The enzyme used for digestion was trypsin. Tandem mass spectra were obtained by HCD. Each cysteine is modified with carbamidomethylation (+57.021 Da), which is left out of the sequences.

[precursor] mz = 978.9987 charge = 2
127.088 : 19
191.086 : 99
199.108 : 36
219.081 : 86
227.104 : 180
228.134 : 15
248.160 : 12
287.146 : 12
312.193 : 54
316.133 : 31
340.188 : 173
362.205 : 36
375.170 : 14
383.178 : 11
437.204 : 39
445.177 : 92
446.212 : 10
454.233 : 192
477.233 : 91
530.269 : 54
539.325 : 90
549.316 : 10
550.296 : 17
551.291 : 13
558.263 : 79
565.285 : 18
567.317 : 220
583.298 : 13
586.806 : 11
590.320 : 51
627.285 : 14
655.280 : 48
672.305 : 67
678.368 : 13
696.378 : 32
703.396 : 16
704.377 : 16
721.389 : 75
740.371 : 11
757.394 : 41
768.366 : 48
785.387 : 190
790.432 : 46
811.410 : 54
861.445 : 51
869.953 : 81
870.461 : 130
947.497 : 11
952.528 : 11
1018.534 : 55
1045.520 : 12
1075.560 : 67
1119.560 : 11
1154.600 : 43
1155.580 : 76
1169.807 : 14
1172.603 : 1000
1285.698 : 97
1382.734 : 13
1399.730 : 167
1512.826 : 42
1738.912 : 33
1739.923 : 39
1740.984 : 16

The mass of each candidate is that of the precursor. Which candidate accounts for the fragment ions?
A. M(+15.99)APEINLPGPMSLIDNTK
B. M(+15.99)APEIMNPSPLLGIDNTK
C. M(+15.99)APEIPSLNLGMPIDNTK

M(+15.99)APEINLPGPMSLIDNTK (A).

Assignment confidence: 99%
Peak identities:
- a2, 191.086
- internal PE-CO, 199.108
- b2, 219.081
- internal PE, 227.104
- internal IN, 228.134
- y2, 248.160
- b3, 316.133
- internal PEI, 340.188
- y3, 362.205
- internal PGPM, 383.178
- b4, 445.177
- internal PEIN, 454.233
- y4, 477.233
- a5, 530.269
- b5, 558.263
- internal PEINL, 567.317
- y11^2, 586.806
- y5, 590.320
- b6-NH3, 655.280
- b6, 672.305
- y6, 703.396
- b7-CH4SO, 721.389
- a7, 757.394
- b7-NH3, 768.366
- b7, 785.387
- y7, 790.432
- y16-NH3^2, 861.445
- y16^2, 869.953
- y16^2 iso1, 870.461
- y9, 1018.534
- y10, 1075.560
- y11-H2O, 1154.600
- y11-NH3, 1155.580
- y11, 1172.603
- y12, 1285.698
- y13, 1399.730
- y14, 1512.826
- y16, 1738.912
- y16 iso1, 1739.923